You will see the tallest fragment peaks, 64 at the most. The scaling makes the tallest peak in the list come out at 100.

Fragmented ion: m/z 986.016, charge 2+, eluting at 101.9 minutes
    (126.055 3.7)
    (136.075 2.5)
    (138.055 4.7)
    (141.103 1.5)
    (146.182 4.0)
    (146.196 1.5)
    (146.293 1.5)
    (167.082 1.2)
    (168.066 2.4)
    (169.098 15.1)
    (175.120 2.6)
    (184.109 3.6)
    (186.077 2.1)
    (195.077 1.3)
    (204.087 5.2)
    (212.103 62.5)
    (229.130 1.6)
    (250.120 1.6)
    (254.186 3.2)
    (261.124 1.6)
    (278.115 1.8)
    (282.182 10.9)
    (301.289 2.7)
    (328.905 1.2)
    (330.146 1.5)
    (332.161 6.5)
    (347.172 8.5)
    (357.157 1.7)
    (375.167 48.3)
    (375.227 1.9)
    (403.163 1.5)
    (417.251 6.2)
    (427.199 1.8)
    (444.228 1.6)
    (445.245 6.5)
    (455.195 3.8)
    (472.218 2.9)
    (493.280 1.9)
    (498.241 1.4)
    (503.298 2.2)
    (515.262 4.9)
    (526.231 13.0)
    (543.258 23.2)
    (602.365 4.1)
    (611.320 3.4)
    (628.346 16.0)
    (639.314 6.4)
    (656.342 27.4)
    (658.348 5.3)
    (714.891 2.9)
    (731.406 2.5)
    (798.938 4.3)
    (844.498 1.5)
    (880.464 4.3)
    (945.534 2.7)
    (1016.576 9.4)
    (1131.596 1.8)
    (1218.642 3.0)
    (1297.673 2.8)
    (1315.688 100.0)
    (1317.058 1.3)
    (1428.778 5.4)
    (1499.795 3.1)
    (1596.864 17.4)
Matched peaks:
1315.688: y12
212.103: b2
375.167: b3
656.342: b6
543.258: b5
1596.864: y15
628.346: a6
169.098: PA internal
526.231: b5-NH3
282.182: PAI internal
1016.576: y9
347.172: a3
332.161: YPA internal
445.245: YPAI internal
639.314: b6-NH3
1428.778: y13
658.348: y12^2
515.262: a5
880.464: y16^2
798.938: y15^2
602.365: y5
455.195: b4-NH3
184.109: a2
1499.795: y14
1218.642: y11
472.218: b4
714.891: y13^2
1297.673: y12-H2O
945.534: y8
175.120: y1
136.075: imm Y
731.406: y6
503.298: y4
278.115: NY internal
1131.596: y10
357.157: b3-H2O
261.124: YP internal
250.120: NY-CO internal
444.228: a4
141.103: PA-CO internal
844.498: y7
195.077: b2-NH3
Peptide call: PNYPAIPSDATLEVQSLR, 99%
Molecular formula: C87H139N23O29 | Theoretical neutral mass: 1970.0109 Da | Share of listed intensity explained: 89% | Backbone bonds with an ion: 14 of 17 | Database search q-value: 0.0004 | Observed mass: 1970.017 Da | Cleavage: one end was not made by the enzyme | Residues the ladder does not order: P1-N2, Q15-L17

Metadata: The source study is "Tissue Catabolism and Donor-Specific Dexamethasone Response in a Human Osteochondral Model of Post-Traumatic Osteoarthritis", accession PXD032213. This sample is of Homo sapiens origin. Recorded for this sample: material: articular cartilage; clinical group: normal (Collins grade 0-1); treatment: no treatment; time: 21 days culture; medium: low-glucose phenol red-free DMEM. The proteins underwent trypsin digestion. The instrument in this experiment was Q Exactive HF-X; ions were fragmented by HCD.